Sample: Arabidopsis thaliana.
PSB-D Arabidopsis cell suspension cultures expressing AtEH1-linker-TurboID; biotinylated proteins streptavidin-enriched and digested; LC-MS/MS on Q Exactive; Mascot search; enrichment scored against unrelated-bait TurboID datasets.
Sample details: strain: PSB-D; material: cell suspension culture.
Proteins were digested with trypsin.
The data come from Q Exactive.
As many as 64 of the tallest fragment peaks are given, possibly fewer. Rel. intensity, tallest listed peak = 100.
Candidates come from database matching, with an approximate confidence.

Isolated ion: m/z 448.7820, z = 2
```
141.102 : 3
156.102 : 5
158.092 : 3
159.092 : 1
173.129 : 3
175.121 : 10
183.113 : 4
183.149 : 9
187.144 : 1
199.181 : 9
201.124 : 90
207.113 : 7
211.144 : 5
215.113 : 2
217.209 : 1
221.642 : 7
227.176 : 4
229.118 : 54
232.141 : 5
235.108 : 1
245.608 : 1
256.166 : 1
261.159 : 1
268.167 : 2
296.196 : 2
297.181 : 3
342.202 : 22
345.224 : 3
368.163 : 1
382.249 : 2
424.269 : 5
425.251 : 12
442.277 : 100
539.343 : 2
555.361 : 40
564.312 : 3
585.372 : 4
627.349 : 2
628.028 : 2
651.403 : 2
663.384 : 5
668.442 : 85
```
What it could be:
1. DILLPLGR (0.99)
Modified residues: none
Chemical formula: C41H73N11O11
Theoretical neutral mass: 895.5491 Da
Mass error: +0.4 ppm
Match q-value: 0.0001
Residues whose order the peaks leave open: D1-I2
Explained peaks: {"175.12": "y(1)", "232.14": "y(2)", "345.22": "y(3)", "442.28": "y(4)", "221.64": "y(4)^2+", "555.36": "y(5)", "668.44": "y(6)", "229.12": "b(2)", "342.20": "b(3)", "158.09": "y(1)-NH3", "215.11": "y(2)-NH3", "424.27": "y(4)-H2O", "425.25": "y(4)-NH3", "201.12": "a(2)", "183.15": "internal-LP-CO", "199.18": "internal-IL-CO", "211.14": "internal-LP", "227.18": "internal-IL", "268.17": "internal-PLG"}